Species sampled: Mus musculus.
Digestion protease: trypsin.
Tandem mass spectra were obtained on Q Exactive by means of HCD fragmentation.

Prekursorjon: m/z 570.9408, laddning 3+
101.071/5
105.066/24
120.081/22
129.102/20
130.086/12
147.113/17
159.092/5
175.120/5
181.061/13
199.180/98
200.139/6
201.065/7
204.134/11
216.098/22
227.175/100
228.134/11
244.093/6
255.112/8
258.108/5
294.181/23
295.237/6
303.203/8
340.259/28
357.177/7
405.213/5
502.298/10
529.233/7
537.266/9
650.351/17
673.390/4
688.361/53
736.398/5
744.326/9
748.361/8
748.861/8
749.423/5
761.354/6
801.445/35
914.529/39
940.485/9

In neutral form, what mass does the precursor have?
Neutral mass = 3 × (m/z − 1.00728) = 1709.801 Da.

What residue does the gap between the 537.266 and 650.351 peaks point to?
The difference is 113.085, which corresponds to leucine or isoleucine (L/I), residue mass 113.084.

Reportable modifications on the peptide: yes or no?
Yes, record dioxidation on W7.

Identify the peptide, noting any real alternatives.
SQQERDW(diox)VLNEFK (fairly confident)

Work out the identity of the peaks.
101.071	imm(Q)
120.081	imm(F)
129.102	y1-H2O
130.086	y1-NH3
147.113	y1
159.092	imm(W)
216.098	b2
294.181	y2
357.177	internal-LNE
405.213	y3-H2O
529.233	internal-QERD
537.266	y4
650.351	y5
744.326	b6
748.361	y11 2+
748.861	y11 2+ iso1
749.423	y6

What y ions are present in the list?
y1, y2, y4, y5, y6 and y11.

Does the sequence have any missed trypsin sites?
Number missed: 1, directly after R5.

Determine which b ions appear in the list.
b2 and b6.